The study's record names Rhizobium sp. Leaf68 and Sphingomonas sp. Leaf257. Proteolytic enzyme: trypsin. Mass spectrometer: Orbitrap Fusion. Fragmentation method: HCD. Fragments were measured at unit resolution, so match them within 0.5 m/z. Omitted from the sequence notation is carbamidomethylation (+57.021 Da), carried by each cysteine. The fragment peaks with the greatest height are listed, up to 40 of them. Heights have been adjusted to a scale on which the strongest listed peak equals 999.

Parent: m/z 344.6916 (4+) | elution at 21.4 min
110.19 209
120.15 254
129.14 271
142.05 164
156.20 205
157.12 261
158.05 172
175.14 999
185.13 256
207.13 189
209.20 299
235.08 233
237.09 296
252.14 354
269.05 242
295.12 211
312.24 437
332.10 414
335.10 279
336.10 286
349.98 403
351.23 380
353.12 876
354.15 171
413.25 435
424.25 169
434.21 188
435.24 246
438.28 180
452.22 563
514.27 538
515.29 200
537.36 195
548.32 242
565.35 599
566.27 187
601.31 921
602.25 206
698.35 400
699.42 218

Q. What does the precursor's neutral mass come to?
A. The m/z less the proton mass (1.00728), all multiplied by 4, is 1374.737 Da.

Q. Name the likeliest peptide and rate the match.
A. LTNHVLPSTTHR
Match confidence: 99%

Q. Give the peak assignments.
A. {"175.14": "y1", "601.31": "y5", "565.35": "b5", "514.27": "y4", "312.24": "y2", "413.25": "y3", "349.98": "y6^2 or y9^3", "698.35": "y6", "548.32": "b5-NH3", "699.42": "y6 iso1", "295.12": "y2-NH3", "110.19": "imm. H", "602.25": "y5 iso1", "515.29": "y4 iso1", "537.36": "a5", "207.13": "y3^2", "566.27": "b5 iso1", "438.28": "a4"}

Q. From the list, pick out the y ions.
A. y1, y2, y3, y4, y5 and y6.

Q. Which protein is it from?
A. 2-oxoglutarate-dependent ethylene/succinate-forming enzyme (SB4_01185, A0A147J2Y0, Sphingomonas sanguinis), residues 242 to 253 (other genes whose proteins hold it: 4).

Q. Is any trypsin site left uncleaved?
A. Count: 0.